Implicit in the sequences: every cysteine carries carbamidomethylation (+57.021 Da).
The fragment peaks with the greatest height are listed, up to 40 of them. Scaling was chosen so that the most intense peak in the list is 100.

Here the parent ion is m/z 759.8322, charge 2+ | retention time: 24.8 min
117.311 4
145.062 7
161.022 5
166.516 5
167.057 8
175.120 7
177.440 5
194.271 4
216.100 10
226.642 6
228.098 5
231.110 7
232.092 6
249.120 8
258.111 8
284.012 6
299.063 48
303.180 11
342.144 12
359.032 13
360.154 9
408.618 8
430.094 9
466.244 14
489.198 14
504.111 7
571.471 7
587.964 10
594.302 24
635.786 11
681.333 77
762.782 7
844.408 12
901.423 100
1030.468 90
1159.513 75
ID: SGSQEEGYSQYQR, probability 0.99
Protein match: THO complex subunit 7 (THOC7, Q6I9Y2)
Taxon: Homo sapiens
Order taken from the database: S1-G2
Peak assignments: 145.062 = b(2) | 175.120 = y(1) | 216.100 = int. SQ | 232.092 = b(3) | 258.111 = int. QE | 303.180 = y(2) | 342.144 = b(4)-H2O | 360.154 = b(4) | 466.244 = y(3) | 489.198 = b(5) | 594.302 = y(4) | 681.333 = y(5) | 844.408 = y(6) | 901.423 = y(7) | 1030.468 = y(8) | 1159.513 = y(9)

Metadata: The sample under study is from Homo sapiens. Fragmentation was carried out by HCD.